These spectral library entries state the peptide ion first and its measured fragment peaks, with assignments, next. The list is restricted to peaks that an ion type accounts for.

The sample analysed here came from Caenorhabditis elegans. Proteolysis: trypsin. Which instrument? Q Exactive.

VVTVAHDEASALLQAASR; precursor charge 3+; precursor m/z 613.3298
[171.149] 39 a2,
[175.119] 14 y1,
[199.144] 18 b2,
[214.154] 13 internal LQ-CO,
[242.150] 15 internal LQ,
[262.149] 13 y2,
[333.187] 27 y3,
[404.225] 58 y4,
[496.244] 12 b10-H2O++,
[514.269] 11 y5-H2O,
[515.259] 20 y5-NH3,
[532.283] 100 y5,
[645.367] 79 y6,
[758.452] 26 y7,
[820.425] 19 y16++,
[922.463] 11 b9,
[991.480] 21 b10-H2O,
[1009.493] 10 b10,
[1062.520] 44 b11-H2O,
[1080.528] 39 b11,
[1193.616] 26 b12
Est. probability: 99%